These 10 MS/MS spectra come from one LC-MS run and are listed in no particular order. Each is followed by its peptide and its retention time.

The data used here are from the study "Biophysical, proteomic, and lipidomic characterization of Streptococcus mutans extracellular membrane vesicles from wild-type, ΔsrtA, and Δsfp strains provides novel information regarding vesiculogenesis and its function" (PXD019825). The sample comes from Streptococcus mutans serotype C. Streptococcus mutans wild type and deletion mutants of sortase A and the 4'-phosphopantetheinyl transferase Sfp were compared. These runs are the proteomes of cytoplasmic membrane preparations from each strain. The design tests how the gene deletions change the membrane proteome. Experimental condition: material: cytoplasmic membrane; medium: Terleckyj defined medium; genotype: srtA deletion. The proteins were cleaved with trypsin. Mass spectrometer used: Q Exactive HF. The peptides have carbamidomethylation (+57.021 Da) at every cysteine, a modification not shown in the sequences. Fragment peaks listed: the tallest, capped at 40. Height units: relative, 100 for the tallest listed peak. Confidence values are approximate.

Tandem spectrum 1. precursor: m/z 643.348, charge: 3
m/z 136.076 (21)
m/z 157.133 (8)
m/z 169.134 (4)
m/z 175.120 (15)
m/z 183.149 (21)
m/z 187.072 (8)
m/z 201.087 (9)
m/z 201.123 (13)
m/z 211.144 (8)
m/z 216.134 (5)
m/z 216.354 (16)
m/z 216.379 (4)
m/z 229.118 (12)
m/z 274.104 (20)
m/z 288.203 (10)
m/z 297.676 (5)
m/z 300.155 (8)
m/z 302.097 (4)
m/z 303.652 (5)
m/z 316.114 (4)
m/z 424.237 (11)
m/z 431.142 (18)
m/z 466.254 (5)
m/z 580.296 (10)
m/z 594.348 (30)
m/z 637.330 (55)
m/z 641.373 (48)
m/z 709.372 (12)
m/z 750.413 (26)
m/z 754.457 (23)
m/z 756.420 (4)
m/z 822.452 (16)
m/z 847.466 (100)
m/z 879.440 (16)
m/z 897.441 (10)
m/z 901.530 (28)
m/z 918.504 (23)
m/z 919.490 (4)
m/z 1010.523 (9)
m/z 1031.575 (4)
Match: SKAFYQATLAPLGYELR
Estimated confidence: 99%
Fragment assignments:
m/z 136.076 (21) imm. Y
m/z 157.133 (8) unassigned
m/z 169.134 (4) unassigned
m/z 175.120 (15) y1
m/z 183.149 (21) internal PL-CO
m/z 187.072 (8) unassigned
m/z 201.087 (9) unassigned
m/z 201.123 (13) unassigned
m/z 211.144 (8) internal PL
m/z 216.134 (5) b2
m/z 216.354 (16) unassigned
m/z 216.379 (4) unassigned
m/z 229.118 (12) unassigned
m/z 274.104 (20) unassigned
m/z 288.203 (10) y2
m/z 297.676 (5) unassigned
m/z 300.155 (8) unassigned
m/z 302.097 (4) unassigned
m/z 303.652 (5) unassigned
m/z 316.114 (4) unassigned
m/z 424.237 (11) y7++
m/z 431.142 (18) unassigned
m/z 466.254 (5) unassigned
m/z 580.296 (10) unassigned
m/z 594.348 (30) unassigned
m/z 637.330 (55) y5
m/z 641.373 (48) unassigned
m/z 709.372 (12) unassigned
m/z 750.413 (26) y6
m/z 754.457 (23) unassigned
m/z 756.420 (4) unassigned
m/z 822.452 (16) unassigned
m/z 847.466 (100) y7
m/z 879.440 (16) b8-H2O
m/z 897.441 (10) b8
m/z 901.530 (28) unassigned
m/z 918.504 (23) y8
m/z 919.490 (4) unassigned
m/z 1010.523 (9) b9
m/z 1031.575 (4) unassigned
Another precursor seems to contribute: EGLMTTIHAYTGDQMVLDGPHRK, 4+, precursor 643.32. Ions: b2 187.072, b3 300.155, y5 594.348, y6 709.372, y7 822.452
RT: 80.5 min

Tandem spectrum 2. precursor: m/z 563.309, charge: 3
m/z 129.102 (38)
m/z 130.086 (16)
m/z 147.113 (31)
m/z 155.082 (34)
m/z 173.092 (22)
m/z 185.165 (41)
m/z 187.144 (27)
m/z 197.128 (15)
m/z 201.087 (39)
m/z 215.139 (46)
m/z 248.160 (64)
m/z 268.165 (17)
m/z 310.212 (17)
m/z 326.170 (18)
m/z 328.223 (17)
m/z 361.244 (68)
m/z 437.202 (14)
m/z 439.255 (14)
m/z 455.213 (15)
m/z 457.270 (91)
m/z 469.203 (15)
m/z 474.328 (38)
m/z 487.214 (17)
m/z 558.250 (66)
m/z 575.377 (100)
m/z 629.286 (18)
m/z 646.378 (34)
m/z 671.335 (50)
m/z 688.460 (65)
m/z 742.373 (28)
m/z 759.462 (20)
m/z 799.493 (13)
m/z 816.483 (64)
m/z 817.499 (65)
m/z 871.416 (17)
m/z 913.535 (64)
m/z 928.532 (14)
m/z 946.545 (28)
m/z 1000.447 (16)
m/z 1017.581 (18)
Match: NDKEAIAEEITILTK
Estimated confidence: 99%
Fragment assignments:
m/z 129.102 (38) y1-H2O
m/z 130.086 (16) y1-NH3
m/z 147.113 (31) y1
m/z 155.082 (34) unassigned
m/z 173.092 (22) internal EA-CO
m/z 185.165 (41) unassigned
m/z 187.144 (27) internal IT-CO
m/z 197.128 (15) internal IT-H2O
m/z 201.087 (39) internal EA
m/z 215.139 (46) internal IT
m/z 248.160 (64) y2
m/z 268.165 (17) unassigned
m/z 310.212 (17) internal ITI-H2O
m/z 326.170 (18) unassigned
m/z 328.223 (17) internal ITI
m/z 361.244 (68) y3
m/z 437.202 (14) unassigned
m/z 439.255 (14) unassigned
m/z 455.213 (15) unassigned
m/z 457.270 (91) unassigned
m/z 469.203 (15) b4-H2O
m/z 474.328 (38) y4
m/z 487.214 (17) b4
m/z 558.250 (66) b5
m/z 575.377 (100) y5
m/z 629.286 (18) unassigned
m/z 646.378 (34) unassigned
m/z 671.335 (50) b6
m/z 688.460 (65) y6
m/z 742.373 (28) b7
m/z 759.462 (20) unassigned
m/z 799.493 (13) y7-H2O
m/z 816.483 (64) unassigned
m/z 817.499 (65) y7
m/z 871.416 (17) b8
m/z 913.535 (64) unassigned
m/z 928.532 (14) y8-H2O
m/z 946.545 (28) y8
m/z 1000.447 (16) unassigned
m/z 1017.581 (18) y9
RT: 77.9 min

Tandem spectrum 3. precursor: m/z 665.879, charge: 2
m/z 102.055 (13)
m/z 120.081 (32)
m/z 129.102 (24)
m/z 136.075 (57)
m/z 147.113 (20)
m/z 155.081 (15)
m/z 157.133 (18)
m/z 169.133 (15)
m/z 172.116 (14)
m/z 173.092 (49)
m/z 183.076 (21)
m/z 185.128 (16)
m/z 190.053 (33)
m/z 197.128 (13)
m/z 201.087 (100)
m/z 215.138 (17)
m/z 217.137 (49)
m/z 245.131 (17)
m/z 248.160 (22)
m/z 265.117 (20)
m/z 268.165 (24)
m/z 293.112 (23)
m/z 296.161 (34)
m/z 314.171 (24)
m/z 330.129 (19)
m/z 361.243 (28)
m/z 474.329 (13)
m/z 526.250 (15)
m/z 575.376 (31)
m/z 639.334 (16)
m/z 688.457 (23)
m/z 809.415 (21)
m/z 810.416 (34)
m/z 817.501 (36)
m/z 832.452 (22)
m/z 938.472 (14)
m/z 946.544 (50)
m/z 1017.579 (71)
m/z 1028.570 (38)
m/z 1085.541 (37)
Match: EAIAEEITILTK
Estimated confidence: 99%
Fragment assignments:
m/z 102.055 (13) a1
m/z 120.081 (32) unassigned
m/z 129.102 (24) y1-H2O
m/z 136.075 (57) unassigned
m/z 147.113 (20) y1
m/z 155.081 (15) unassigned
m/z 157.133 (18) internal AI-CO
m/z 169.133 (15) unassigned
m/z 172.116 (14) unassigned
m/z 173.092 (49) a2
m/z 183.076 (21) b2-H2O
m/z 185.128 (16) internal AI
m/z 190.053 (33) unassigned
m/z 197.128 (13) internal IT-H2O
m/z 201.087 (100) b2
m/z 215.138 (17) internal IT
m/z 217.137 (49) unassigned
m/z 245.131 (17) unassigned
m/z 248.160 (22) y2
m/z 265.117 (20) unassigned
m/z 268.165 (24) unassigned
m/z 293.112 (23) unassigned
m/z 296.161 (34) b3-H2O
m/z 314.171 (24) b3
m/z 330.129 (19) internal AEE
m/z 361.243 (28) y3
m/z 474.329 (13) y4
m/z 526.250 (15) unassigned
m/z 575.376 (31) y5
m/z 639.334 (16) unassigned
m/z 688.457 (23) y6
m/z 809.415 (21) unassigned
m/z 810.416 (34) unassigned
m/z 817.501 (36) y7
m/z 832.452 (22) unassigned
m/z 938.472 (14) unassigned
m/z 946.544 (50) y8
m/z 1017.579 (71) y9
m/z 1028.570 (38) unassigned
m/z 1085.541 (37) unassigned
RT: 84.8 min

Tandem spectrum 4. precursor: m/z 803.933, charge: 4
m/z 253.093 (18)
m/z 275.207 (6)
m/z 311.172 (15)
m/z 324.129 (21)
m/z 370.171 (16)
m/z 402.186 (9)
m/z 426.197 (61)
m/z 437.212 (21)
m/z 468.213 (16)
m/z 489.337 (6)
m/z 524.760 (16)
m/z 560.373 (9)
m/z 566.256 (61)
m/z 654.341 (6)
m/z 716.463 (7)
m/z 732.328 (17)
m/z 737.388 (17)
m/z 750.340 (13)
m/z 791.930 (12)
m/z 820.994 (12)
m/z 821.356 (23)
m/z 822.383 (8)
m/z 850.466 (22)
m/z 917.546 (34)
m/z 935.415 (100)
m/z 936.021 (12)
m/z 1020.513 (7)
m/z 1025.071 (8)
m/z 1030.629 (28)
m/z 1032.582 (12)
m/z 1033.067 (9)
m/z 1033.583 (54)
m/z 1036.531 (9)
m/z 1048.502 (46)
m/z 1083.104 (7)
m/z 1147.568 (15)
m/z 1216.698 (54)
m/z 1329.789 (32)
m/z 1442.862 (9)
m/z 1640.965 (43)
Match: DHAIEPSANLVPVNDPTLLWINSGVATLKK
Estimated confidence: 90%
Fragment assignments:
m/z 253.093 (18) b2
m/z 275.207 (6) y2
m/z 311.172 (15) internal PVN
m/z 324.129 (21) b3
m/z 370.171 (16) internal PSAN
m/z 402.186 (9) b8-H2O++
m/z 426.197 (61) internal PVND
m/z 437.212 (21) b4
m/z 468.213 (16) b9++
m/z 489.337 (6) y4
m/z 524.760 (16) b10++
m/z 560.373 (9) y5
m/z 566.256 (61) b5
m/z 654.341 (6) unassigned
m/z 716.463 (7) y7
m/z 732.328 (17) b7-H2O
m/z 737.388 (17) unassigned
m/z 750.340 (13) b7
m/z 791.930 (12) unassigned
m/z 820.994 (12) y15++
m/z 821.356 (23) unassigned
m/z 822.383 (8) unassigned
m/z 850.466 (22) unassigned
m/z 917.546 (34) y9
m/z 935.415 (100) b9
m/z 936.021 (12) unassigned
m/z 1020.513 (7) a10
m/z 1025.071 (8) y19-NH3++
m/z 1030.629 (28) y10
m/z 1032.582 (12) unassigned
m/z 1033.067 (9) unassigned
m/z 1033.583 (54) y19++
m/z 1036.531 (9) unassigned
m/z 1048.502 (46) b10
m/z 1083.104 (7) y20++
m/z 1147.568 (15) b11
m/z 1216.698 (54) y11
m/z 1329.789 (32) y12
m/z 1442.862 (9) y13
m/z 1640.965 (43) y15
RT: 108.3 min

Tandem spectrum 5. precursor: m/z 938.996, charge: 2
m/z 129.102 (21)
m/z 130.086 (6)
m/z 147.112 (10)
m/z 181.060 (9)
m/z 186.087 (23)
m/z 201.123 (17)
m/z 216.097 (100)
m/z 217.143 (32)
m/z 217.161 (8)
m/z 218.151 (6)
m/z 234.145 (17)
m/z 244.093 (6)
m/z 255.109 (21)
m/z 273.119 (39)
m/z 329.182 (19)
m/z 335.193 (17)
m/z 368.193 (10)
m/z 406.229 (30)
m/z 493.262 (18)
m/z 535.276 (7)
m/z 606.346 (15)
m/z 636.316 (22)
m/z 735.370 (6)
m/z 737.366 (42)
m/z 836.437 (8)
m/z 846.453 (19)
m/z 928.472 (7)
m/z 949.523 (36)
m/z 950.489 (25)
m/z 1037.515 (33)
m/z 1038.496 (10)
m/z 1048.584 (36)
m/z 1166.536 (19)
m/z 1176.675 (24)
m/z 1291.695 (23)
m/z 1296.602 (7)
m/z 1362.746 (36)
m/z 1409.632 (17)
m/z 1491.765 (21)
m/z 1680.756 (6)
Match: ANSLEADKVTLELSSTAK
Estimated confidence: 98%
Fragment assignments:
m/z 129.102 (21) y1-H2O
m/z 130.086 (6) y1-NH3
m/z 147.112 (10) y1
m/z 181.060 (9) unassigned
m/z 186.087 (23) b2
m/z 201.123 (17) y2-NH3
m/z 216.097 (100) unassigned
m/z 217.143 (32) unassigned
m/z 217.161 (8) unassigned
m/z 218.151 (6) y2
m/z 234.145 (17) unassigned
m/z 244.093 (6) unassigned
m/z 255.109 (21) b3-H2O
m/z 273.119 (39) b3
m/z 329.182 (19) unassigned
m/z 335.193 (17) unassigned
m/z 368.193 (10) b4-H2O
m/z 406.229 (30) y4
m/z 493.262 (18) y5
m/z 535.276 (7) unassigned
m/z 606.346 (15) y6
m/z 636.316 (22) b12++
m/z 735.370 (6) unassigned
m/z 737.366 (42) unassigned
m/z 836.437 (8) unassigned
m/z 846.453 (19) y16++
m/z 928.472 (7) b9
m/z 949.523 (36) y9
m/z 950.489 (25) unassigned
m/z 1037.515 (33) unassigned
m/z 1038.496 (10) unassigned
m/z 1048.584 (36) y10
m/z 1166.536 (19) unassigned
m/z 1176.675 (24) y11
m/z 1291.695 (23) y12
m/z 1296.602 (7) unassigned
m/z 1362.746 (36) y13
m/z 1409.632 (17) unassigned
m/z 1491.765 (21) y14
m/z 1680.756 (6) unassigned
RT: 56.4 min

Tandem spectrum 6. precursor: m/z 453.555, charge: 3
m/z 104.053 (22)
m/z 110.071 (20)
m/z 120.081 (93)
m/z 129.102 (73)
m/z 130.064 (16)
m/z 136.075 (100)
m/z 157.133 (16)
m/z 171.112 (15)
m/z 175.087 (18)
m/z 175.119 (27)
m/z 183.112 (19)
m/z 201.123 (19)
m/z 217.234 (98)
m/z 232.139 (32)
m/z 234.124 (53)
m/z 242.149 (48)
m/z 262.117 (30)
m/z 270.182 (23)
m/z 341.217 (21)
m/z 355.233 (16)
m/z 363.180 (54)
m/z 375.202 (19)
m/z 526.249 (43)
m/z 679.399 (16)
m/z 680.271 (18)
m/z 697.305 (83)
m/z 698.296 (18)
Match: NFLSTVGNYMGR
Estimated confidence: 99%
Fragment assignments:
m/z 104.053 (22) imm. M
m/z 110.071 (20) unassigned
m/z 120.081 (93) imm. F
m/z 129.102 (73) unassigned
m/z 130.064 (16) unassigned
m/z 136.075 (100) imm. Y
m/z 157.133 (16) unassigned
m/z 171.112 (15) unassigned
m/z 175.087 (18) unassigned
m/z 175.119 (27) y1
m/z 183.112 (19) internal LS-H2O
m/z 201.123 (19) internal LS
m/z 217.234 (98) unassigned
m/z 232.139 (32) y2
m/z 234.124 (53) a2
m/z 242.149 (48) unassigned
m/z 262.117 (30) b2
m/z 270.182 (23) unassigned
m/z 341.217 (21) unassigned
m/z 355.233 (16) unassigned
m/z 363.180 (54) y3
m/z 375.202 (19) b3
m/z 526.249 (43) y4
m/z 679.399 (16) unassigned
m/z 680.271 (18) unassigned
m/z 697.305 (83) y6
m/z 698.296 (18) unassigned
RT: 84.0 min

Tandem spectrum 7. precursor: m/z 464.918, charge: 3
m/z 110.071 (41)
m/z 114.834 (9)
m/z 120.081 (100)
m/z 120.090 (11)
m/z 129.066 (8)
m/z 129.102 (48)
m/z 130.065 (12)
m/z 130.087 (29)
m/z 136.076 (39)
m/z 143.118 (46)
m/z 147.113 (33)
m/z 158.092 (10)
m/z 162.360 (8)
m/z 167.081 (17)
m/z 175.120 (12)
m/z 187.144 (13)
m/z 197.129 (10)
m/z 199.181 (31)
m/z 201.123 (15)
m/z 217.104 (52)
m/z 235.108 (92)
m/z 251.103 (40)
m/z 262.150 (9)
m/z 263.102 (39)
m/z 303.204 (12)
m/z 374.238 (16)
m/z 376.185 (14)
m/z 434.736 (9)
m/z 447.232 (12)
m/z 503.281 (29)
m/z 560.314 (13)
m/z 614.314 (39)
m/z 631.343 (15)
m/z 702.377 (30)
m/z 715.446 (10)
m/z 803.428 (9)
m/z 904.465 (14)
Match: DFLLTTAQEAGVK
Estimated confidence: 99%
Fragment assignments:
m/z 110.071 (41) unassigned
m/z 114.834 (9) unassigned
m/z 120.081 (100) imm. F
m/z 120.090 (11) unassigned
m/z 129.066 (8) internal AG
m/z 129.102 (48) y1-H2O
m/z 130.065 (12) unassigned
m/z 130.087 (29) y1-NH3
m/z 136.076 (39) unassigned
m/z 143.118 (46) unassigned
m/z 147.113 (33) y1
m/z 158.092 (10) unassigned
m/z 162.360 (8) unassigned
m/z 167.081 (17) unassigned
m/z 175.120 (12) unassigned
m/z 187.144 (13) unassigned
m/z 197.129 (10) unassigned
m/z 199.181 (31) unassigned
m/z 201.123 (15) unassigned
m/z 217.104 (52) unassigned
m/z 235.108 (92) a2
m/z 251.103 (40) unassigned
m/z 262.150 (9) unassigned
m/z 263.102 (39) b2
m/z 303.204 (12) y3
m/z 374.238 (16) y4
m/z 376.185 (14) b3
m/z 434.736 (9) unassigned
m/z 447.232 (12) unassigned
m/z 503.281 (29) y5
m/z 560.314 (13) unassigned
m/z 614.314 (39) y6-NH3
m/z 631.343 (15) y6
m/z 702.377 (30) y7
m/z 715.446 (10) unassigned
m/z 803.428 (9) y8
m/z 904.465 (14) y9
RT: 78.7 min

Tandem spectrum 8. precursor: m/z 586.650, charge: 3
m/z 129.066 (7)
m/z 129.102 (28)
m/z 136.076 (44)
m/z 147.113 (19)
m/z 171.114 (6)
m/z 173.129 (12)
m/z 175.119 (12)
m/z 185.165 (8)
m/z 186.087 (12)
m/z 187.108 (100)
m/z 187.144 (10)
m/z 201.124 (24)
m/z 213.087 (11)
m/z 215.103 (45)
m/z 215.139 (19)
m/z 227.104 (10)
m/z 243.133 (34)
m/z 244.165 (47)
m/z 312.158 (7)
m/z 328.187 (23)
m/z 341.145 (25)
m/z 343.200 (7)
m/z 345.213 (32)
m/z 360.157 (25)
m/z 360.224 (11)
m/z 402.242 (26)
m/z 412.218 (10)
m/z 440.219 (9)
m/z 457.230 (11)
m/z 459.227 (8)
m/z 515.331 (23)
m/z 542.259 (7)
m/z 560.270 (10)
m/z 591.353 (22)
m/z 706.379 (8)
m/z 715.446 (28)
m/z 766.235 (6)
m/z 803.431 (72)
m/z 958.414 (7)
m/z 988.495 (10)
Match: DVLELSLGQPDFVTPK
Estimated confidence: 99%
Fragment assignments:
m/z 129.066 (7) unassigned
m/z 129.102 (28) y1-H2O
m/z 136.076 (44) unassigned
m/z 147.113 (19) y1
m/z 171.114 (6) internal LG
m/z 173.129 (12) internal LS-CO
m/z 175.119 (12) unassigned
m/z 185.165 (8) unassigned
m/z 186.087 (12) internal GQ
m/z 187.108 (100) a2
m/z 187.144 (10) unassigned
m/z 201.124 (24) internal LS
m/z 213.087 (11) internal PD
m/z 215.103 (45) b2
m/z 215.139 (19) internal LE-CO
m/z 227.104 (10) unassigned
m/z 243.133 (34) internal LE
m/z 244.165 (47) y2
m/z 312.158 (7) unassigned
m/z 328.187 (23) b3
m/z 341.145 (25) internal QPD
m/z 343.200 (7) unassigned
m/z 345.213 (32) y3
m/z 360.157 (25) internal PDF
m/z 360.224 (11) unassigned
m/z 402.242 (26) unassigned
m/z 412.218 (10) unassigned
m/z 440.219 (9) unassigned
m/z 457.230 (11) b4
m/z 459.227 (8) internal PDFV
m/z 515.331 (23) unassigned
m/z 542.259 (7) unassigned
m/z 560.270 (10) internal PDFVT
m/z 591.353 (22) y5
m/z 706.379 (8) y6
m/z 715.446 (28) unassigned
m/z 766.235 (6) unassigned
m/z 803.431 (72) y7
m/z 958.414 (7) unassigned
m/z 988.495 (10) unassigned
RT: 106.1 min

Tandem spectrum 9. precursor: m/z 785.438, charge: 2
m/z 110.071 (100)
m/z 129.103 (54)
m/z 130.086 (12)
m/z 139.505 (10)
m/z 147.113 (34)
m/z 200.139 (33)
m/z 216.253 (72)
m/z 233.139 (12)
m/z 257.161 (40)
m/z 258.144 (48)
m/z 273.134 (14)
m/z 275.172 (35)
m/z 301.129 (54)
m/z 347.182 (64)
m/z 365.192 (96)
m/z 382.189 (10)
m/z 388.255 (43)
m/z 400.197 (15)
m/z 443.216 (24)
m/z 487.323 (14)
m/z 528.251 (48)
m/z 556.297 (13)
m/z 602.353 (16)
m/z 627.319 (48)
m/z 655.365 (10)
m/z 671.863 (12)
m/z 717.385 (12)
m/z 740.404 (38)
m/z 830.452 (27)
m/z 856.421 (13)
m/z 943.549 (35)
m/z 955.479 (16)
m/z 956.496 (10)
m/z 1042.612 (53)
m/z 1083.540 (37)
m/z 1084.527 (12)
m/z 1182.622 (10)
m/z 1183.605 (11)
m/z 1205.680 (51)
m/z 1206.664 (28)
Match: NIHYVIIDDVIQK
Estimated confidence: 99%
Fragment assignments:
m/z 110.071 (100) imm. H
m/z 129.103 (54) y1-H2O
m/z 130.086 (12) y1-NH3
m/z 139.505 (10) unassigned
m/z 147.113 (34) y1
m/z 200.139 (33) a2
m/z 216.253 (72) unassigned
m/z 233.139 (12) unassigned
m/z 257.161 (40) y2-H2O
m/z 258.144 (48) y2-NH3
m/z 273.134 (14) internal HY-CO
m/z 275.172 (35) y2
m/z 301.129 (54) internal HY
m/z 347.182 (64) b3-H2O
m/z 365.192 (96) b3
m/z 382.189 (10) unassigned
m/z 388.255 (43) y3
m/z 400.197 (15) internal HYV
m/z 443.216 (24) internal IDDV
m/z 487.323 (14) y4
m/z 528.251 (48) b4
m/z 556.297 (13) unassigned
m/z 602.353 (16) y5
m/z 627.319 (48) b5
m/z 655.365 (10) unassigned
m/z 671.863 (12) y11++
m/z 717.385 (12) y6
m/z 740.404 (38) b6
m/z 830.452 (27) y7
m/z 856.421 (13) unassigned
m/z 943.549 (35) y8
m/z 955.479 (16) unassigned
m/z 956.496 (10) unassigned
m/z 1042.612 (53) y9
m/z 1083.540 (37) b9
m/z 1084.527 (12) unassigned
m/z 1182.622 (10) b10
m/z 1183.605 (11) unassigned
m/z 1205.680 (51) y10
m/z 1206.664 (28) unassigned
RT: 68.6 min

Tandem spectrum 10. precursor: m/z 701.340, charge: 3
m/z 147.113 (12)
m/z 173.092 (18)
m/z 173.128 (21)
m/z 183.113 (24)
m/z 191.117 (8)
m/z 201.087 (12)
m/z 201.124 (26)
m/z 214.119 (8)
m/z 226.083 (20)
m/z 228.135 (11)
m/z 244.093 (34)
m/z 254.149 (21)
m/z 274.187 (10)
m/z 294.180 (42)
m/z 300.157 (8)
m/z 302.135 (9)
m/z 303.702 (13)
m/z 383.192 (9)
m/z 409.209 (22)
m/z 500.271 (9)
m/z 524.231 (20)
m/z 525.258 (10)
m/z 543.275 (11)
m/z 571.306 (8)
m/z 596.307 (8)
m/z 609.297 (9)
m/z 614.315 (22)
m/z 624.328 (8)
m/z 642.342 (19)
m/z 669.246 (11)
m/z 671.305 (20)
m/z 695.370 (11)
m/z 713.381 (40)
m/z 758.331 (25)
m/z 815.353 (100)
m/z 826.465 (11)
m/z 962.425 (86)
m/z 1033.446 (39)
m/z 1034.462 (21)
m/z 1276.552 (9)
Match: VTAEVAAAINEAFGSFDDFK
Estimated confidence: 99%
Fragment assignments:
m/z 147.113 (12) y1
m/z 173.092 (18) internal TA
m/z 173.128 (21) a2
m/z 183.113 (24) b2-H2O
m/z 191.117 (8) unassigned
m/z 201.087 (12) internal AE
m/z 201.124 (26) b2
m/z 214.119 (8) internal AAA
m/z 226.083 (20) internal NE-H2O
m/z 228.135 (11) internal IN
m/z 244.093 (34) internal NE
m/z 254.149 (21) b3-H2O
m/z 274.187 (10) unassigned
m/z 294.180 (42) y2
m/z 300.157 (8) internal AEV
m/z 302.135 (9) internal TAE
m/z 303.702 (13) unassigned
m/z 383.192 (9) b4-H2O
m/z 409.209 (22) y3
m/z 500.271 (9) b5
m/z 524.231 (20) y4
m/z 525.258 (10) unassigned
m/z 543.275 (11) unassigned
m/z 571.306 (8) b6
m/z 596.307 (8) unassigned
m/z 609.297 (9) unassigned
m/z 614.315 (22) unassigned
m/z 624.328 (8) b7-H2O
m/z 642.342 (19) b7
m/z 669.246 (11) unassigned
m/z 671.305 (20) y5
m/z 695.370 (11) b8-H2O
m/z 713.381 (40) b8
m/z 758.331 (25) y6
m/z 815.353 (100) y7
m/z 826.465 (11) b9
m/z 962.425 (86) y8
m/z 1033.446 (39) y9
m/z 1034.462 (21) unassigned
m/z 1276.552 (9) y11
RT: 131.8 min